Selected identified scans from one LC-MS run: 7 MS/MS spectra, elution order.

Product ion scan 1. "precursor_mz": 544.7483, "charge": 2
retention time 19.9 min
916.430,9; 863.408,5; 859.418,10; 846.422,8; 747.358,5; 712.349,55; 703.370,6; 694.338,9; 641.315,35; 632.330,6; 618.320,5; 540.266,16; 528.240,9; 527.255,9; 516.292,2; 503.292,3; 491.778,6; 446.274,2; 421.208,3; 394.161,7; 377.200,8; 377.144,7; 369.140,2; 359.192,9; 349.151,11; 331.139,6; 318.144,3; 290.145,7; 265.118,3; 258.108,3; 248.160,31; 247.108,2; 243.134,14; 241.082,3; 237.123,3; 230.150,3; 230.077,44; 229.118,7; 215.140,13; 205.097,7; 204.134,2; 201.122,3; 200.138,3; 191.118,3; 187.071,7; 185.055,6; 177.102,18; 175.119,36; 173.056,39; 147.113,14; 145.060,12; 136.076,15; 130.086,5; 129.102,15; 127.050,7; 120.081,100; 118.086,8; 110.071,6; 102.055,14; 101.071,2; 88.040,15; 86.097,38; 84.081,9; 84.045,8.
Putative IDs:
1. DGGFATYETK	0.99
Organism: Homo sapiens
Assignments:
916.430,9 ?; 863.408,5 ?; 859.418,10 y7; 846.422,8 ?; 747.358,5 ?; 712.349,55 y6; 703.370,6 ?; 694.338,9 y6-H2O; 641.315,35 y5; 632.330,6 ?; 618.320,5 ?; 540.266,16 y4; 528.240,9 ?; 527.255,9 ?; 516.292,2 ?; 503.292,3 ?; 491.778,6 ?; 446.274,2 ?; 421.208,3 y7-H2O++; 394.161,7 internal TYE; 377.200,8 y3; 377.144,7 b4; 369.140,2 ?; 359.192,9 y3-H2O; 349.151,11 a4; 331.139,6 ?; 318.144,3 ?; 290.145,7 ?; 265.118,3 internal TY; 258.108,3 ?; 248.160,31 y2; 247.108,2 internal TY-H2O; 243.134,14 ?; 241.082,3 ?; 237.123,3 internal TY-CO; 230.150,3 y2-H2O; 230.077,44 b3; 229.118,7 ?; 215.140,13 ?; 205.097,7 internal GF; 204.134,2 ?; 201.122,3 ?; 200.138,3 ?; 191.118,3 ?; 187.071,7 ?; 185.055,6 ?; 177.102,18 internal GF-CO; 175.119,36 ?; 173.056,39 b2; 147.113,14 y1; 145.060,12 a2; 136.076,15 Y immonium; 130.086,5 y1-NH3; 129.102,15 y1-H2O; 127.050,7 ?; 120.081,100 F immonium; 118.086,8 ?; 110.071,6 ?; 102.055,14 E immonium; 101.071,2 ?; 88.040,15 a1; 86.097,38 ?; 84.081,9 K-NH3 immonium; 84.045,8 E-H2O immonium.

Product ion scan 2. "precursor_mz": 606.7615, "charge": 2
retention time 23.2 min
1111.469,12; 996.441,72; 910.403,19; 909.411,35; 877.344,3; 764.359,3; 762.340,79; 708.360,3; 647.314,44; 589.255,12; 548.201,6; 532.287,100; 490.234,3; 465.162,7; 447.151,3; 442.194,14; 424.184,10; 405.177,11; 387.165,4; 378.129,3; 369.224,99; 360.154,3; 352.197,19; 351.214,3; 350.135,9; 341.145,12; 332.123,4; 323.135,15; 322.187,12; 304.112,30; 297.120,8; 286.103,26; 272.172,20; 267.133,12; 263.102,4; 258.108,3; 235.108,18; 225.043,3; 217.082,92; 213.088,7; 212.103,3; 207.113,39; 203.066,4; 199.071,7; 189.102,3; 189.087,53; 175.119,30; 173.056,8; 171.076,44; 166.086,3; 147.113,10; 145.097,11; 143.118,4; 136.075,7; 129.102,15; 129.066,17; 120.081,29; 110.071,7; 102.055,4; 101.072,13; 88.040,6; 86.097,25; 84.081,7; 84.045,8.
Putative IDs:
1. TDSFDDYPPR	0.99
Organism: Homo sapiens
Assignments:
1111.469,12 y9; 996.441,72 y8; 910.403,19 ?; 909.411,35 y7; 877.344,3 ?; 764.359,3 ?; 762.340,79 y6; 708.360,3 ?; 647.314,44 y5; 589.255,12 ?; 548.201,6 b5-H2O; 532.287,100 y4; 490.234,3 ?; 465.162,7 internal DSFD; 447.151,3 ?; 442.194,14 ?; 424.184,10 ?; 405.177,11 ?; 387.165,4 ?; 378.129,3 internal FDD; 369.224,99 y3; 360.154,3 ?; 352.197,19 y3-NH3; 351.214,3 y3-H2O; 350.135,9 internal DSF; 341.145,12 ?; 332.123,4 internal DSF-H2O; 323.135,15 ?; 322.187,12 ?; 304.112,30 b3; 297.120,8 ?; 286.103,26 b3-H2O; 272.172,20 y2; 267.133,12 ?; 263.102,4 internal FD; 258.108,3 ?; 235.108,18 internal SF; 225.043,3 ?; 217.082,92 b2; 213.088,7 ?; 212.103,3 ?; 207.113,39 internal SF-CO; 203.066,4 internal DS; 199.071,7 b2-H2O; 189.102,3 ?; 189.087,53 a2; 175.119,30 y1; 173.056,8 ?; 171.076,44 ?; 166.086,3 ?; 147.113,10 ?; 145.097,11 ?; 143.118,4 ?; 136.075,7 Y immonium; 129.102,15 ?; 129.066,17 ?; 120.081,29 F immonium; 110.071,7 ?; 102.055,4 ?; 101.072,13 ?; 88.040,6 D immonium; 86.097,25 ?; 84.081,7 ?; 84.045,8 ?.

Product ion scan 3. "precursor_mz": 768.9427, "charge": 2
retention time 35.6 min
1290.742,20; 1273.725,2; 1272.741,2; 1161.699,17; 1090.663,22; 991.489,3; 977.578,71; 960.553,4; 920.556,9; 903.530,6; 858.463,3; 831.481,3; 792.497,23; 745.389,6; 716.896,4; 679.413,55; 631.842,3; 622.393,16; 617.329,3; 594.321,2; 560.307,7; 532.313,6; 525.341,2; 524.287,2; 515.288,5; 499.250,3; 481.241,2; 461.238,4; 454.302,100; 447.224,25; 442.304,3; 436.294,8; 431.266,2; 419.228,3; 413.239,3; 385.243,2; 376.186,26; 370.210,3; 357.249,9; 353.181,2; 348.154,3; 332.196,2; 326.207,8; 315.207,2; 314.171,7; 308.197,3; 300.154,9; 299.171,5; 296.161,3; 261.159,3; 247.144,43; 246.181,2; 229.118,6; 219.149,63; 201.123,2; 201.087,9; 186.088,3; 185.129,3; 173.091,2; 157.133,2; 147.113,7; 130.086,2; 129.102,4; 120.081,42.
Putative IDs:
1. FVEALGQIGPAPPLK	0.99
Organism: Homo sapiens
Assignments:
1290.742,20 y13; 1273.725,2 y13-NH3; 1272.741,2 y13-H2O; 1161.699,17 y12; 1090.663,22 y11; 991.489,3 ?; 977.578,71 y10; 960.553,4 y10-NH3; 920.556,9 y9; 903.530,6 y9-NH3; 858.463,3 ?; 831.481,3 ?; 792.497,23 y8; 745.389,6 b7; 716.896,4 ?; 679.413,55 y7; 631.842,3 ?; 622.393,16 y6; 617.329,3 b6; 594.321,2 ?; 560.307,7 b5; 532.313,6 a5; 525.341,2 y5; 524.287,2 ?; 515.288,5 ?; 499.250,3 ?; 481.241,2 ?; 461.238,4 ?; 454.302,100 y4; 447.224,25 b4; 442.304,3 ?; 436.294,8 y4-H2O; 431.266,2 ?; 419.228,3 a4; 413.239,3 internal VEAL; 385.243,2 ?; 376.186,26 b3; 370.210,3 internal ALGQ; 357.249,9 y3; 353.181,2 ?; 348.154,3 ?; 332.196,2 ?; 326.207,8 ?; 315.207,2 ?; 314.171,7 internal EAL; 308.197,3 internal PPL; 300.154,9 internal VEA; 299.171,5 internal LGQ; 296.161,3 internal EAL-H2O; 261.159,3 ?; 247.144,43 b2; 246.181,2 ?; 229.118,6 internal VE; 219.149,63 a2; 201.123,2 internal VE-CO; 201.087,9 internal EA; 186.088,3 internal GQ; 185.129,3 internal AL; 173.091,2 internal EA-CO; 157.133,2 internal AL-CO; 147.113,7 y1; 130.086,2 y1-NH3; 129.102,4 y1-H2O; 120.081,42 F immonium.

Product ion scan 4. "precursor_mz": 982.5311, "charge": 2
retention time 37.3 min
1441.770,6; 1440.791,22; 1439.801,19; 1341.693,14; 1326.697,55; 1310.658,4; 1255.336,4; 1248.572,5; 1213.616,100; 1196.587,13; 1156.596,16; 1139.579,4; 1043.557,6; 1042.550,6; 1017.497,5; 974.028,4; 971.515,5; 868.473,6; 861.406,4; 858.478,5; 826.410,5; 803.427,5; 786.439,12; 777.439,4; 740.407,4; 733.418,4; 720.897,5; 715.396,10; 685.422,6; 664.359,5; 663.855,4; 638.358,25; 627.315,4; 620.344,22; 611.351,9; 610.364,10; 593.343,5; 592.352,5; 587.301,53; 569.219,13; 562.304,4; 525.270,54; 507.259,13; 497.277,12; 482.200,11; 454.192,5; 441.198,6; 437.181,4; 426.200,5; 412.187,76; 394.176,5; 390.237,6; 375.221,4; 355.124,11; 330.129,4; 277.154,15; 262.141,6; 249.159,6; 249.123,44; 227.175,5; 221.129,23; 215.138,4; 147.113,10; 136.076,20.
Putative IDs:
1. TFYLLIGNANAAKPDLDK	0.99
Organism: Homo sapiens
Assignments:
1441.770,6 ?; 1440.791,22 ?; 1439.801,19 y14; 1341.693,14 ?; 1326.697,55 y13; 1310.658,4 ?; 1255.336,4 ?; 1248.572,5 ?; 1213.616,100 y12; 1196.587,13 y12-NH3; 1156.596,16 y11; 1139.579,4 y11-NH3; 1043.557,6 y10 iso1; 1042.550,6 y10; 1017.497,5 ?; 974.028,4 prec-NH3++; 971.515,5 y9; 868.473,6 ?; 861.406,4 ?; 858.478,5 y16++; 826.410,5 ?; 803.427,5 ?; 786.439,12 y7; 777.439,4 ?; 740.407,4 ?; 733.418,4 b6-H2O; 720.897,5 ?; 715.396,10 y6; 685.422,6 ?; 664.359,5 y13++ iso1; 663.855,4 y13++; 638.358,25 b5; 627.315,4 ?; 620.344,22 b5-H2O; 611.351,9 ?; 610.364,10 a5; 593.343,5 ?; 592.352,5 ?; 587.301,53 y5; 569.219,13 ?; 562.304,4 ?; 525.270,54 b4; 507.259,13 b4-H2O; 497.277,12 a4; 482.200,11 ?; 454.192,5 ?; 441.198,6 internal PDLD; 437.181,4 ?; 426.200,5 ?; 412.187,76 b3; 394.176,5 b3-H2O; 390.237,6 internal YLL; 375.221,4 y3; 355.124,11 ?; 330.129,4 ?; 277.154,15 internal YL; 262.141,6 y2; 249.159,6 internal YL-CO; 249.123,44 b2; 227.175,5 internal LL; 221.129,23 a2; 215.138,4 ?; 147.113,10 y1; 136.076,20 Y immonium.

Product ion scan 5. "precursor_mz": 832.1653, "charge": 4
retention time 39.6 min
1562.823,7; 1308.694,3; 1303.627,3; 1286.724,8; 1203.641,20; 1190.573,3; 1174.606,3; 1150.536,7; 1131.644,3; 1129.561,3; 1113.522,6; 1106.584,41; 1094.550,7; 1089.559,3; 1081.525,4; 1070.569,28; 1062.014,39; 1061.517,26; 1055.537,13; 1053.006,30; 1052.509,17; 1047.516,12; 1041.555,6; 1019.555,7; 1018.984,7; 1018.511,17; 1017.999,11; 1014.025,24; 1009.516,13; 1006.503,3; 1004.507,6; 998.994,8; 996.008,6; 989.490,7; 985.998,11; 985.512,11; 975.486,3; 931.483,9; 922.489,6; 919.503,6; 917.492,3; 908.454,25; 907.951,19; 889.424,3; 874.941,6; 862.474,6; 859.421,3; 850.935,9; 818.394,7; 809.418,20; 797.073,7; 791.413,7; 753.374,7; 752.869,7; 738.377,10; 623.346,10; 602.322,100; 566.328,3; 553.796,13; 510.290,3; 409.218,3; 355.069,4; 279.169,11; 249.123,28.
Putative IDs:
1. GSALAALHC[Carbamidomethyl]GRPPESPVNYGSPPSIADTLFSR via the M+1 peak	0.90
Organism: Homo sapiens
Assignments:
1562.823,7 ?; 1308.694,3 ?; 1303.627,3 ?; 1286.724,8 ?; 1203.641,20 y11; 1190.573,3 ?; 1174.606,3 ?; 1150.536,7 ?; 1131.644,3 ?; 1129.561,3 ?; 1113.522,6 ?; 1106.584,41 y10; 1094.550,7 b11; 1089.559,3 y10-NH3; 1081.525,4 ?; 1070.569,28 ?; 1062.014,39 b21++ iso1; 1061.517,26 b21++; 1055.537,13 ?; 1053.006,30 b21-NH3++; 1052.509,17 b21-H2O++; 1047.516,12 ?; 1041.555,6 ?; 1019.555,7 ?; 1018.984,7 y19++; 1018.511,17 ?; 1017.999,11 b20++; 1014.025,24 ?; 1009.516,13 y9; 1006.503,3 ?; 1004.507,6 ?; 998.994,8 ?; 996.008,6 ?; 989.490,7 b19++; 985.998,11 ?; 985.512,11 ?; 975.486,3 ?; 931.483,9 ?; 922.489,6 y8; 919.503,6 ?; 917.492,3 ?; 908.454,25 b18++ iso1; 907.951,19 b18++; 889.424,3 ?; 874.941,6 ?; 862.474,6 ?; 859.421,3 ?; 850.935,9 b17++; 818.394,7 ?; 809.418,20 y7; 797.073,7 ?; 791.413,7 y7-H2O; 753.374,7 b15++ iso1; 752.869,7 b15++; 738.377,10 y6; 623.346,10 y5; 602.322,100 y11++; 566.328,3 b7-H2O; 553.796,13 y10++; 510.290,3 ?; 409.218,3 y3; 355.069,4 ?; 279.169,11 ?; 249.123,28 ?.

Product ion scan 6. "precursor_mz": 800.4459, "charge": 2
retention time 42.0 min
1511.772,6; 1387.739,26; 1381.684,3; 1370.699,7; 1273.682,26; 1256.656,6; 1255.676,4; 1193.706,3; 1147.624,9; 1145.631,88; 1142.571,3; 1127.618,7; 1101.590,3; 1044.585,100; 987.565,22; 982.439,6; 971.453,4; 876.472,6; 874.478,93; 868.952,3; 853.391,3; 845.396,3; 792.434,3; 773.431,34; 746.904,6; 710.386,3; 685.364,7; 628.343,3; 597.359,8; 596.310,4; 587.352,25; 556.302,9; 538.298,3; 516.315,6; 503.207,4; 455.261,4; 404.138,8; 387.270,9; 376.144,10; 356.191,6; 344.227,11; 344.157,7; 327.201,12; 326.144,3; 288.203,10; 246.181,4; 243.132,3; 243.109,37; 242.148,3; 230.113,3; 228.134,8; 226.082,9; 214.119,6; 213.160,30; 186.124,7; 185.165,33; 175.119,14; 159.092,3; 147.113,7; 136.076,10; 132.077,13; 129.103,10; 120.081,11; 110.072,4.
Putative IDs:
1. VLNQTGITWAEVLR	0.99
Organism: Homo sapiens
Assignments:
1511.772,6 ?; 1387.739,26 y12; 1381.684,3 ?; 1370.699,7 y12-NH3; 1273.682,26 y11; 1256.656,6 y11-NH3; 1255.676,4 y11-H2O; 1193.706,3 ?; 1147.624,9 ?; 1145.631,88 y10; 1142.571,3 ?; 1127.618,7 y10-H2O; 1101.590,3 ?; 1044.585,100 y9; 987.565,22 y8; 982.439,6 ?; 971.453,4 ?; 876.472,6 ?; 874.478,93 y7; 868.952,3 ?; 853.391,3 ?; 845.396,3 ?; 792.434,3 ?; 773.431,34 y6; 746.904,6 ?; 710.386,3 ?; 685.364,7 y12-H2O++; 628.343,3 y11-H2O++; 597.359,8 ?; 596.310,4 b6-NH3; 587.352,25 y5; 556.302,9 ?; 538.298,3 b5-H2O; 516.315,6 y4; 503.207,4 ?; 455.261,4 b4; 404.138,8 ?; 387.270,9 y3; 376.144,10 ?; 356.191,6 internal LNQ; 344.227,11 ?; 344.157,7 internal NQT; 327.201,12 b3; 326.144,3 internal NQT-H2O; 288.203,10 y2; 246.181,4 ?; 243.132,3 ?; 243.109,37 internal NQ; 242.148,3 ?; 230.113,3 internal QT; 228.134,8 internal LN; 226.082,9 ?; 214.119,6 ?; 213.160,30 b2; 186.124,7 ?; 185.165,33 a2; 175.119,14 y1; 159.092,3 W immonium; 147.113,7 ?; 136.076,10 ?; 132.077,13 ?; 129.103,10 ?; 120.081,11 ?; 110.072,4 ?.

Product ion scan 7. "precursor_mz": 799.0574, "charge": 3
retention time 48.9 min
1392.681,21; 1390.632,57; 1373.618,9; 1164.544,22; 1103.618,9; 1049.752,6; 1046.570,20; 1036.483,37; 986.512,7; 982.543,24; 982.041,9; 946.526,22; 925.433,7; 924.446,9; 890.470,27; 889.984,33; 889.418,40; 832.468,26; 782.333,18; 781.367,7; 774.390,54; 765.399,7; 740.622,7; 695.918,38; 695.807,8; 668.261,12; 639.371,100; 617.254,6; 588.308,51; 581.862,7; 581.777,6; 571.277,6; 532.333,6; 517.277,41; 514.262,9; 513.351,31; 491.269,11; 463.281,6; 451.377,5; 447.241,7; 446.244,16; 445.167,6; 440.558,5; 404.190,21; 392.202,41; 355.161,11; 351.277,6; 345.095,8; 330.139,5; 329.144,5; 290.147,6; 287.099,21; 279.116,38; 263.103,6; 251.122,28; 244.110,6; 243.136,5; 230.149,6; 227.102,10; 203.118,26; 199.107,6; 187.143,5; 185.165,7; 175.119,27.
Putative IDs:
1. FMLVLASNQPEQFDWAINDR via the M+1 peak	0.90
Organism: Homo sapiens
Assignments:
1392.681,21 ?; 1390.632,57 y11; 1373.618,9 y11-NH3; 1164.544,22 y9; 1103.618,9 ?; 1049.752,6 ?; 1046.570,20 ?; 1036.483,37 y8; 986.512,7 b9-H2O; 982.543,24 ?; 982.041,9 ?; 946.526,22 ?; 925.433,7 ?; 924.446,9 ?; 890.470,27 ?; 889.984,33 ?; 889.418,40 y7; 832.468,26 ?; 782.333,18 ?; 781.367,7 ?; 774.390,54 y6; 765.399,7 ?; 740.622,7 ?; 695.918,38 ?; 695.807,8 ?; 668.261,12 ?; 639.371,100 ?; 617.254,6 internal PEQFD; 588.308,51 y5; 581.862,7 ?; 581.777,6 ?; 571.277,6 y5-NH3; 532.333,6 ?; 517.277,41 y4; 514.262,9 ?; 513.351,31 ?; 491.269,11 b4; 463.281,6 ?; 451.377,5 ?; 447.241,7 ?; 446.244,16 ?; 445.167,6 ?; 440.558,5 ?; 404.190,21 y3; 392.202,41 b3; 355.161,11 internal QPE; 351.277,6 ?; 345.095,8 ?; 330.139,5 internal SNQ; 329.144,5 ?; 290.147,6 y2; 287.099,21 ?; 279.116,38 b2; 263.103,6 internal FD; 251.122,28 a2; 244.110,6 ?; 243.136,5 ?; 230.149,6 ?; 227.102,10 internal PE; 203.118,26 ?; 199.107,6 internal PE-CO; 187.143,5 ?; 185.165,7 ?; 175.119,27 y1.

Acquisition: The sample was taken from Homo sapiens. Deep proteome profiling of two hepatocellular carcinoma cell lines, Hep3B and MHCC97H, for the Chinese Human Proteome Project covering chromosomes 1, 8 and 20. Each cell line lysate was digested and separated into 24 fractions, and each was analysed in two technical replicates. Experimental condition: run type: fraction series; strain: Hep3B; material: cells; health: hepatocellular carcinoma; method: Q Exactive, data-dependent LC-MS/MS; fraction: fraction 16. The data were collected using HCD fragmentation.